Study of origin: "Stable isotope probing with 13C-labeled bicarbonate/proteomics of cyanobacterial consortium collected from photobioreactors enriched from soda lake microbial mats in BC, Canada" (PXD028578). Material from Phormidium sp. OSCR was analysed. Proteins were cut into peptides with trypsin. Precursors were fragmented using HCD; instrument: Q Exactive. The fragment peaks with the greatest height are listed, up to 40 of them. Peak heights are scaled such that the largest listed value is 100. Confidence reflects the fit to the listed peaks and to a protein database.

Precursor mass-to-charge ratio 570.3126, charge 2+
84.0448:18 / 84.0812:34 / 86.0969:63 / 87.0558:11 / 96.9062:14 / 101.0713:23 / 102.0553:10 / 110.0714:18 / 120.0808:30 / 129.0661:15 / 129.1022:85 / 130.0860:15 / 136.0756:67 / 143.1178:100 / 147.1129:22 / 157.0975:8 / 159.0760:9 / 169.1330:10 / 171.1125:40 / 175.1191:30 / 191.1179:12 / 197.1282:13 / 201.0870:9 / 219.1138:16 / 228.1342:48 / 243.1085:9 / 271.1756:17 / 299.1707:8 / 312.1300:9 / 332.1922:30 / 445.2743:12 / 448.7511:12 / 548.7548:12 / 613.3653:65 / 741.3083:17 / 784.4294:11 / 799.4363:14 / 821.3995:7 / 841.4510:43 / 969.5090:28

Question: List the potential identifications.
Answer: GLGAGGNPAIGQK (near certain, 99%)

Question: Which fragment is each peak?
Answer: y(1) (147.1129); y(3) (332.1922); y(4) (445.2743); y(6) (613.3653); y(8) (784.4294); y(9) (841.4510); y(11) (969.5090); b(2) (171.1125); b(3) (228.1342); b(4) (299.1707); y(1)-H2O (129.1022); y(1)-NH3 (130.0860); a(2) (143.1178); a(4) (271.1756); internal GA (129.0661); internal GAGG (243.1085); Imm-Q-NH3 (84.0448); Imm-K-NH3 (84.0812); Imm-L/I (86.0969); Imm-N (87.0558); Imm-Q (101.0713)

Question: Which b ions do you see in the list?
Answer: b2, b3 and b4.

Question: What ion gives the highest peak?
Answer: The annotation at m/z 143.1178 is a(2), which stands for the first 2 residues (GL), charge 1+, minus CO.